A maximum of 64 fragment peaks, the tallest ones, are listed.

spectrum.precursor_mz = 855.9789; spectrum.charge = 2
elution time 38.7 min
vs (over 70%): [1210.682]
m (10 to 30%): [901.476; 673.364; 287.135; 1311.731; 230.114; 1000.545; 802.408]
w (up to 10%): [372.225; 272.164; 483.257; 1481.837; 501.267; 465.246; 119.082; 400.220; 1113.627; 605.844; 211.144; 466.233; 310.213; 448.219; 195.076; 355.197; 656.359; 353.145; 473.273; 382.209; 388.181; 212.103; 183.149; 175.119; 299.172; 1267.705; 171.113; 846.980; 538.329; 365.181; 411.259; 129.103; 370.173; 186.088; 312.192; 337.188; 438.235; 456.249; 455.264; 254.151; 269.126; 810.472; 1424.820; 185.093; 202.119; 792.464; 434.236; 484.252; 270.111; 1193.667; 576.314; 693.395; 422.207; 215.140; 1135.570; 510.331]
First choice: TQGLTPLVVEPAASATR
Match confidence: 99%
Modifications: none; Molecular formula: C74H127N21O25; Calculated monoisotopic mass: 1709.9312 Da; Cleavages seen: 12 of 16; Stretches of unproven order: T1-Q2, S14-T16
Peak labels:
int GL 171.113
y1 175.119
int PL-28 183.149
int QG 186.088
a2 202.119
int PL 211.144
b2-18 212.103
int LT 215.140
b2 230.114
b3-18 269.126
b3-17 270.111
b3 287.135
int QGL 299.172
int PLV 310.213
int LTP 312.192
a4 372.225
b4-18 382.209
b4 400.220
int TPLV 411.259
y4 434.236
a5 473.273
b5-18 483.257
b5 501.267
y6 576.314
y12^2 605.844
y7 673.364
b7-18 693.395
b8-18 792.464
y8 802.408
b8 810.472
y9 901.476
y10 1000.545
y11 1113.627
y12 1210.682
y13 1311.731
y14 1424.820
y15 1481.837

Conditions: The sample comes from Burkholderia sp. H5.7(2011). Cleaved with trypsin. The mass spectrometer used for acquisition was Q Exactive.